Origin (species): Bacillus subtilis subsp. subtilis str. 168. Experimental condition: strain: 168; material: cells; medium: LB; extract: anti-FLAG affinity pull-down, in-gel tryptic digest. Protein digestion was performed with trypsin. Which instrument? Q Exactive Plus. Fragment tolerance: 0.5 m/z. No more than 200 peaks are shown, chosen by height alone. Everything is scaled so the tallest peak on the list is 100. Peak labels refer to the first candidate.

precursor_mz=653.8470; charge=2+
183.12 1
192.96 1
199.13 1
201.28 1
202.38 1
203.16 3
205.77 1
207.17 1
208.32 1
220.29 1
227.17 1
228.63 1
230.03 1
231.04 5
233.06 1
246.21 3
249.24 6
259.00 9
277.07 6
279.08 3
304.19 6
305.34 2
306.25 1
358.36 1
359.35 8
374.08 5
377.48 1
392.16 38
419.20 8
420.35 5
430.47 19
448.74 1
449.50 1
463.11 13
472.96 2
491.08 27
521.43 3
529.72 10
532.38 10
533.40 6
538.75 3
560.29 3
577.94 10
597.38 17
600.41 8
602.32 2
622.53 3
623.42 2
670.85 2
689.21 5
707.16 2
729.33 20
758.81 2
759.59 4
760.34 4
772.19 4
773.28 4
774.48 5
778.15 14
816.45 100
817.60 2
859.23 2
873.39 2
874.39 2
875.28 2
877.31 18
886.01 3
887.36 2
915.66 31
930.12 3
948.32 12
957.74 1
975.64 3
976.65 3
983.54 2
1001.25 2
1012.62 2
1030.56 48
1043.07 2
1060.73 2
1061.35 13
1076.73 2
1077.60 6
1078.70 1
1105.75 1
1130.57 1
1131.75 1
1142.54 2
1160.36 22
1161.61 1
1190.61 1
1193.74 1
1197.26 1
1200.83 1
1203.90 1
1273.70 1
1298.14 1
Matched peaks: 246.21 = y(2) | 359.35 = y(3) | 430.47 = y(4) | 600.41 = y(6) | 729.33 = y(7) | 816.45 = y(8) | 915.66 = y(9) | 1030.56 = y(10) | 597.38 = y(11)^2 | 277.07 = b(2) | 392.16 = b(3) | 491.08 = b(4) | 577.94 = b(5) | 778.15 = b(7) | 877.31 = b(8) | 948.32 = b(9) | 1061.35 = b(10) | 1160.36 = b(11) | 1012.62 = y(10)-18 | 259.00 = b(2)-18 | 374.08 = b(3)-18 | 472.96 = b(4)-18 | 560.29 = b(5)-18 | 689.21 = b(6)-18 | 249.24 = a(2) | 463.11 = a(4) | 817.60 = y(8)+i
ID: (ac)-AYDVSEAVALVK
Est. probability: 0.85
Also possible: none found
Modifications: acetylation on the N-terminus
Chemical formula: C59H95N13O20
Error: -1.7 ppm
Matched intensity: 74%
Backbone bonds with an ion: 11 of 11
From protein: Large ribosomal subunit protein uL1 (rplA, Q06797)
Location: 20-31